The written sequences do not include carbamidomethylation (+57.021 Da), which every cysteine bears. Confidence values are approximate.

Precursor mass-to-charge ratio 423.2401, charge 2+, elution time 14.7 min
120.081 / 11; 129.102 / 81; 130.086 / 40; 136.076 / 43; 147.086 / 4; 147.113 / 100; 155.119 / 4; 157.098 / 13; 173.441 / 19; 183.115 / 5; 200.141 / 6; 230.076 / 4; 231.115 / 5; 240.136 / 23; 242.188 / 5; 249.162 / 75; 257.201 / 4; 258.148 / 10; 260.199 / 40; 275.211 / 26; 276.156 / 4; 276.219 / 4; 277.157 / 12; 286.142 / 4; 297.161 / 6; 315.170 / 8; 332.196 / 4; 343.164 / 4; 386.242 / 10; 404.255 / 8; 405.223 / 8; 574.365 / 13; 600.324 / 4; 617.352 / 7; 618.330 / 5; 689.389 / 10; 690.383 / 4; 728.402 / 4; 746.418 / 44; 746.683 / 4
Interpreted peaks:
y1	147.113
a2	129.102
y7	746.418
y1-NH3	130.086
y2	275.211
internal EK-H2O	240.136
y5	574.365
b2	157.098
y3-H2O	386.242
internal EK	258.148
y6	689.389
y3	404.255
y7-H2O	728.402
internal DGI	286.142
y2-H2O	257.201
internal GDGI	343.164
Possible sequences: {"VGDGIEKK": "very strong"}
Molecular formula: C36H64N10O13 | Monoisotopic mass: 844.4654 Da | Explained intensity: 57% | Bonds covered: 6 of 7 | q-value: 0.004 | Organism: Fusobacterium nucleatum | Observed mass: 844.466 Da | Order taken from the database: G4-I5

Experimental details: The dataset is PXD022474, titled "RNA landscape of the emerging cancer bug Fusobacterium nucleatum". The sample was obtained from Fusobacterium nucleatum subsp. nucleatum ATCC 23726. The sample: strain: ATCC 23726. Protein cleavage by trypsin. The fragmentation method was HCD, and the measurements were made on Orbitrap Fusion.